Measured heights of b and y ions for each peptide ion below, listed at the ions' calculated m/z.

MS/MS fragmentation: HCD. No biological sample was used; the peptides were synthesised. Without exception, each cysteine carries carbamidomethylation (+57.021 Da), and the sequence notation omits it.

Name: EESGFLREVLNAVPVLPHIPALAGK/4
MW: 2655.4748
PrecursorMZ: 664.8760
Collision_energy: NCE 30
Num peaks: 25
147.113 3 y1+
204.134 2 y2+
259.092 7 b2+
275.171 6 y3+
278.676 2 y6++
403.748 4 y8++
404.920 3 y12+++
452.274 29 y9++
508.816 19 y10++
556.345 33 y6+
606.877 100 y12++
637.822 2 b11++
656.411 11 y13++
669.429 7 y7+
673.341 7 b12++
691.930 4 y14++
748.951 3 y15++
800.137 3 y23+++
806.488 3 y8+
903.541 61 y9+
948.442 3 b8+
1016.625 9 y10+
1047.510 3 b9+
1099.602 2 b20++
1212.746 27 y12+

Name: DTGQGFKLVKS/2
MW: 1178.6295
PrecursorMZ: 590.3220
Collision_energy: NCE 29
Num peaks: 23
106.050 2 y1+
217.082 38 b2+
234.145 78 y2+
274.103 2 b3+
333.213 13 y3+
389.745 2 y7++
402.162 11 b4+
424.219 2 b8++
446.297 12 y4+
453.774 7 y8++
459.183 7 b5+
482.285 45 y9++
532.809 46 y10++
537.801 9 b10++
574.392 9 y5+
606.252 13 b6+
721.461 7 y6+
734.347 9 b7+
778.482 45 y7+
847.431 38 b8+
906.541 4 y8+
946.499 100 b9+
963.562 28 y9+

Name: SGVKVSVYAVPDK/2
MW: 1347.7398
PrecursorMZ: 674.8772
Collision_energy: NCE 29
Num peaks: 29
145.061 1 b2+
147.113 9 y1+
244.129 3 b3+
262.140 7 y2+
359.193 100 y3+
372.224 5 b4+
410.732 1 b8++
446.250 2 b9++
458.261 6 y4+
471.293 17 b5+
495.785 1 b10++
529.298 3 y5+
544.311 1 b11++
553.316 14 y10++
558.325 3 b6+
602.850 2 y11++
631.361 1 y12++
657.393 5 b7+
692.361 5 y6+
791.430 2 y7+
820.456 4 b8+
878.462 16 y8+
891.493 10 b9+
977.530 13 y9+
990.562 19 b10+
1087.615 1 b11+
1105.625 3 y10+
1202.642 1 b12+
1204.694 1 y11+

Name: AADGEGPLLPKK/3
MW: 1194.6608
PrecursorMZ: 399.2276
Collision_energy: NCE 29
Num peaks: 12
143.081 47 b2+
147.113 38 y1+
275.208 15 y2+
348.244 9 y6++
372.261 100 y3+
376.755 30 y7++
469.787 18 y9++
485.345 24 y4+
527.301 47 y10++
562.819 19 y11++
695.481 27 y6+
752.503 56 y7+

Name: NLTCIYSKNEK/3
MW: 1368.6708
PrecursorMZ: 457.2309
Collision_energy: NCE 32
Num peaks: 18
147.113 22 y1+
228.134 16 b2+
259.650 2 y4++
276.155 7 y2+
303.166 12 y5++
329.182 1 b3+
384.698 39 y6++
390.198 38 y3+
441.240 20 y7++
518.293 18 y4+
521.255 54 y8++
571.779 50 y9++
602.297 1 b5+
605.325 65 y5+
628.321 6 y10++
768.389 100 y6+
881.473 51 y7+
1041.503 6 y8+

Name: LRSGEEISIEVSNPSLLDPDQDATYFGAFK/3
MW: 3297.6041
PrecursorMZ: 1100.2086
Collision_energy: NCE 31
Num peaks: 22
147.113 18 y1+
294.181 20 y2+
422.240 30 y4+
569.308 37 y5+
607.325 12 b11++
672.331 15 b6+
680.314 26 y12++
732.372 28 y6+
785.415 21 b7+
833.419 25 y7+
872.447 18 b8+
904.456 34 y8+
985.531 25 b9+
1019.483 24 y9+
1114.574 59 b10+
1147.542 14 y10+
1213.642 34 b11+
1262.569 13 y11+
1300.674 31 b12+
1359.622 100 y12+
1414.717 78 b13+
1474.649 42 y13+

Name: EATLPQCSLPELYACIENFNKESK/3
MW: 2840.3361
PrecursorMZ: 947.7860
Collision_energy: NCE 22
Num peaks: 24
147.113 1 y1+
201.087 2 b2+
234.145 1 y2+
302.135 22 b3+
415.219 14 b4+
512.271 1 b5+
605.325 1 y5+
640.330 1 b6+
670.319 1 y11++
751.851 1 y12++
800.361 1 b7+
866.437 1 y7+
921.441 7 y15++
977.983 2 y16++
995.479 1 y8+
1000.477 1 b9+
1021.499 5 y17++
1101.514 7 y18++
1165.543 3 y19++
1214.070 100 y20++
1270.612 3 y21++
1321.135 1 y22++
1339.631 1 y11+
1339.656 1 b12+

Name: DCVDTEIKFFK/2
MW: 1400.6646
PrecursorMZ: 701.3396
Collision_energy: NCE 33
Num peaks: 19
147.113 38 y1+
276.065 100 b2+
294.181 22 y2+
375.133 11 b3+
441.250 31 y3+
456.763 3 y7++
490.160 6 b4+
514.277 2 y8++
563.811 5 y9++
569.345 20 y4+
591.208 3 b5+
643.826 7 y10++
682.429 14 y5+
720.250 4 b6+
811.471 10 y6+
912.519 18 y7+
1027.546 36 y8+
1126.614 18 y9+
1255.566 2 b10+

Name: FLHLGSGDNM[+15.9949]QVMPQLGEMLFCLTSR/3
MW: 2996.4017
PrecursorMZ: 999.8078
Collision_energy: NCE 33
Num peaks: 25
175.119 23 y1+
262.151 19 y2+
363.199 17 y3+
398.219 22 b3+
476.283 15 y4+
511.303 17 b4+
544.745 30 b10++
608.774 29 b11++
636.313 36 y5+
658.309 19 b12++
776.387 41 y13++
783.382 50 y6+
827.405 13 b8+
896.466 30 y7+
941.448 22 b9+
1027.506 33 y8+
1088.483 11 b10+
1156.549 20 y9+
1213.570 88 y10+
1216.542 19 b11+
1315.610 28 b12+
1326.654 46 y11+
1446.650 31 b13+
1551.766 100 y13+
1682.806 15 y14+

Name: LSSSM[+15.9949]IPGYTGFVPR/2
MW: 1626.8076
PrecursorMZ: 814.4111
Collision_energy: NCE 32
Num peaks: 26
175.119 1 y1+
201.123 2 b2+
272.172 6 y2+
288.155 1 b3+
371.240 2 y3+
375.187 1 b4+
497.261 3 y9++
518.309 1 y4+
522.223 7 b5+
553.803 1 y10++
575.330 3 y5+
635.307 2 b6+
676.378 4 y6+
732.360 1 b7+
789.381 1 b8+
839.441 1 y7+
896.462 5 y8+
952.444 1 b9+
993.515 100 y9+
1053.492 1 b10+
1106.599 8 y10+
1253.635 1 y11+
1257.582 1 b12+
1340.667 1 y12+
1427.699 1 y13+
1514.731 1 y14+

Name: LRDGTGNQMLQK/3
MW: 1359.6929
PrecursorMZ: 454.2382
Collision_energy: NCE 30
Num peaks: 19
147.113 63 y1+
270.192 13 b2+
275.171 41 y2+
300.659 6 b6++
357.680 29 b7++
385.219 9 b3+
388.255 100 y3+
421.709 22 b8++
442.241 25 b4+
487.230 9 b9++
519.296 84 y4+
543.289 41 b5+
600.310 80 b6+
647.354 28 y5+
714.353 52 b7+
761.397 8 y6+
818.419 6 y7+
842.411 35 b8+
973.452 15 b9+

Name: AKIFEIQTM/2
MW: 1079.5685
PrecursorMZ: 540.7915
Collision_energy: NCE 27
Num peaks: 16
150.058 92 y1+
200.139 38 b2+
251.106 100 y2+
313.223 18 b3+
351.713 3 b6++
379.165 19 y3+
415.742 8 b7++
460.292 18 b4+
466.266 11 b8++
492.249 5 y4+
589.334 40 b5+
621.291 5 y5+
702.419 60 b6+
830.477 55 b7+
881.444 4 y7+
931.525 34 b8+

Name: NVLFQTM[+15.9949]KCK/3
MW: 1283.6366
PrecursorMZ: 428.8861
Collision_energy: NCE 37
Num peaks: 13
147.113 39 y1+
214.119 34 b2+
307.143 100 y2+
327.203 4 b3+
342.164 6 y5++
406.194 12 y6++
435.238 45 y3+
479.728 34 y7++
536.270 5 y8++
582.274 21 y4+
683.321 58 y5+
811.380 16 y6+
958.448 8 y7+